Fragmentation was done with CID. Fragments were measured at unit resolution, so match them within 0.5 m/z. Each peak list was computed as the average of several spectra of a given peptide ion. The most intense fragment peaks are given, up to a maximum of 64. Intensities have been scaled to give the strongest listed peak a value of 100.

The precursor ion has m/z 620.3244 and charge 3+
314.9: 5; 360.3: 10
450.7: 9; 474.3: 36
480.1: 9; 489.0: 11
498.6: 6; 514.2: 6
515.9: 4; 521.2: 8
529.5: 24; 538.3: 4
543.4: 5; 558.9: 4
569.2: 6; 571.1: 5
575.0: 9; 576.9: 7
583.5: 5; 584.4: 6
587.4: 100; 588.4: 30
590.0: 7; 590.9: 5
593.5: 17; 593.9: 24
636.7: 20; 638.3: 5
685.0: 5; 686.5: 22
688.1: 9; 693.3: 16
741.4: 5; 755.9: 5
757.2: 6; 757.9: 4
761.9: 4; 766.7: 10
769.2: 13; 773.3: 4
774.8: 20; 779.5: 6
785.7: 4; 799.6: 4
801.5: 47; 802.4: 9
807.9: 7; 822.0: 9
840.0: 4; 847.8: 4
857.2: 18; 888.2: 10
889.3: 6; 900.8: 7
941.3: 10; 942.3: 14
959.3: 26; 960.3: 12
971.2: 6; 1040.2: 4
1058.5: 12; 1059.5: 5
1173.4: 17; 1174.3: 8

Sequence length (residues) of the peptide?
17 residues.

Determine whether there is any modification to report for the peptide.
No modifications to list.

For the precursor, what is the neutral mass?
Neutral mass: 1857.951 Da; formula: (m/z − 1.00728) × 3.

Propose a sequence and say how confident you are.
YFFETSIAVDVINGGVK 99%

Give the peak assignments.
y4 360.3, y9(2+) 450.7, y5 474.3, b8(2+) 480.1, y6 587.4, y6+i 588.4, b11(2+) or y13(2+) 636.7, y7 686.5, b12(2+) 693.3, b13-H2O(2+) 741.4, y15(2+) 774.8, y8 801.5, y8+i 802.4, b16(2+) 857.2, b9 1058.5, b9+i 1059.5

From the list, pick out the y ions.
y4, y5, y6, y7, y8, y9 and y15.

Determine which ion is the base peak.
The annotation at m/z 587.4 is y6, which stands for the last 6 residues (INGGVK), charge 1+.